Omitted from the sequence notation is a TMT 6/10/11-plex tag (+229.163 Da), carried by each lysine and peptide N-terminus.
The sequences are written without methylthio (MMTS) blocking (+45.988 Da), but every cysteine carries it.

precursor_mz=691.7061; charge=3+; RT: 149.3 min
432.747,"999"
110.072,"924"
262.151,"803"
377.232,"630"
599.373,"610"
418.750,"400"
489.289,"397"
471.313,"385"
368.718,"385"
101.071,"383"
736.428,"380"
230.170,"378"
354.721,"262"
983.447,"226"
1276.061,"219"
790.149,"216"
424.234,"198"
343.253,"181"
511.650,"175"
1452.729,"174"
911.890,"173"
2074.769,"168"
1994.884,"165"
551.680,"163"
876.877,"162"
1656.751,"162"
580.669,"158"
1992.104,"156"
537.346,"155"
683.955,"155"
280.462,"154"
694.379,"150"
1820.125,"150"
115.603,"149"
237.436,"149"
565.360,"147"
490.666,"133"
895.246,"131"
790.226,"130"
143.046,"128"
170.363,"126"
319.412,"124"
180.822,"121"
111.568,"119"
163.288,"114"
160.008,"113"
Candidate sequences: {"LQQHQLITVTMSSDSR": "very high, 99%"}
PTMs: only the fixed ones
Calculated mass: 2072.0887 Da
Precursor error: +3.7 ppm
Matched intensity: 52%
Bond coverage: 8 of 15
Protein match: Dihydrolipoamide acetyltransferase component of pyruvate dehydrogenase complex (PDHX, G1SU97)
Location: 457-472
Stretches of unproven order: T8-D14, S15-R16
Peak identities: immonium Q (101.07), immonium H (110.07), tag ion (230.17), y2 (262.15), b1 (343.25), b4²⁺ (368.72), b5-NH3²⁺ (424.23), b5²⁺ (432.75), b2 (471.31), b6²⁺ (489.29), b3 (599.37), b4 (736.43), y9 (983.45)

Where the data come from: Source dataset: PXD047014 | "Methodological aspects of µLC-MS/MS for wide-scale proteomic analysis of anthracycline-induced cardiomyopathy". The sample material stems from Oryctolagus cuniculus. The sample: strain: New Zealand White; material: left ventricular myocardium; tmt channels: daunorubicin-treated and saline control, 3 animals each. Digestion of the proteins employed trypsin. Fragment spectra were generated by HCD and measured on Q Exactive.